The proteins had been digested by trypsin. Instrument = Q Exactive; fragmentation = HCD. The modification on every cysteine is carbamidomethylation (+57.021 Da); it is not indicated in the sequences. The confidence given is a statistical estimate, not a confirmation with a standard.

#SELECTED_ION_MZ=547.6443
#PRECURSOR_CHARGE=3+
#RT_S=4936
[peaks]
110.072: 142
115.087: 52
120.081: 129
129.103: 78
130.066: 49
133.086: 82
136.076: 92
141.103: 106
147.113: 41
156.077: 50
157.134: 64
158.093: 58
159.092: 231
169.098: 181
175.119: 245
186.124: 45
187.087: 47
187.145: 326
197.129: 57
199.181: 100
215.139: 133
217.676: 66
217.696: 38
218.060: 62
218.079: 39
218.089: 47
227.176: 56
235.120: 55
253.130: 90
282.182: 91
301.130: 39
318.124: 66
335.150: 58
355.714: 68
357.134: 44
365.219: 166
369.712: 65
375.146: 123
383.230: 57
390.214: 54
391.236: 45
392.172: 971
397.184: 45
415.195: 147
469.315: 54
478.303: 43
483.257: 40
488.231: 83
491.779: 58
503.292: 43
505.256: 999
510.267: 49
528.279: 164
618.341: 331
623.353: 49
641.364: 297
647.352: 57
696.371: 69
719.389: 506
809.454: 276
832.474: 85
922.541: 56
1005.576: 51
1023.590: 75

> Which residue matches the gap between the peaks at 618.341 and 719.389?
With a residue mass of 101.048, threonine (T) matches the gap of 101.048.

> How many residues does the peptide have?
A total of 14 residues.

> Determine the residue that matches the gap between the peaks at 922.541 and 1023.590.
Here the gap is 101.049, a match for threonine (T) with its residue mass of 101.048.

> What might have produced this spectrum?
DGK[+114.0429]LLPAITILGCR (confident)

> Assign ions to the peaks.
int(PA-CO) (141.10) | y1-NH3 (158.09) | int(PA) (169.10) | y1 (175.12) | int(IT-CO) (187.15) | int(IT-H2O) (197.13) | int(LL-CO) (199.18) | int(IT) (215.14) | int(GC) (218.06) | int(LL) (227.18) | y4++ (253.13) | int(LPA) (282.18) | y2-NH3 (318.12) | y2 (335.15) | b6++ (369.71) | y3-NH3 (375.15) | int(PAIT) (383.23) | y3 (392.17) | b3-H2O (397.18) | b3 (415.20) | int(K[+114.0429]LL) (469.32) | y4-NH3 (488.23) | y9-H2O++ (491.78) | b9-H2O++ (503.29) | y4 (505.26) | b4-H2O (510.27) | b4 (528.28) | y5 (618.34) | b5-H2O (623.35) | b5 (641.36) | y6 (719.39) | b7 (809.45) | y7 (832.47) | b8 (922.54) | b9-H2O (1005.58) | b9 (1023.59)

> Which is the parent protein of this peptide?
Mannose-1-phosphate guanylyltransferase regulatory subunit alpha (GMPPA, Q96IJ6), residues 377 to 390.